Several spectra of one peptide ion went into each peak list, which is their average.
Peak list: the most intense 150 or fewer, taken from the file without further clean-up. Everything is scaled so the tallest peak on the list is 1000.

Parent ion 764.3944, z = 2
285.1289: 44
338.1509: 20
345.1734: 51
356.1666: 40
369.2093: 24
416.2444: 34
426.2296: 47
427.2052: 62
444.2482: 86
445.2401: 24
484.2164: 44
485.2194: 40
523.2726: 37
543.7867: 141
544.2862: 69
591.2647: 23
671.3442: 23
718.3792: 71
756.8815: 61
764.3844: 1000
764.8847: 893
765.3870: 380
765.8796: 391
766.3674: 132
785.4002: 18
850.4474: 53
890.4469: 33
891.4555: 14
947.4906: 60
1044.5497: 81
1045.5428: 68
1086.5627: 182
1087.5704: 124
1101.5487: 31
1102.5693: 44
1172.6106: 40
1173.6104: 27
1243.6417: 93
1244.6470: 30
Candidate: HFAAGPPPPPQAGAGR
Posterior probability: 90%
PTMs: none | Calculated mass: 1526.7742 Da
Peak labels:
285.1289 → b2
338.1509 → b3-H2O
356.1666 → b3
427.2052 → b4
484.2164 → b5
764.3844 → p^2+
764.8847 → p^2+ isotope
765.3870 → p^2+ 2nd isotope
765.8796 → p^2+ 3rd isotope
850.4474 → y9
947.4906 → y10
1044.5497 → y11
1045.5428 → y11 isotope
1101.5487 → y12
1172.6106 → y13
1173.6104 → y13 isotope
1243.6417 → y14
1244.6470 → y14 isotope

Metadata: The sample was sourced from Zea mays. Fragmentation type: CID.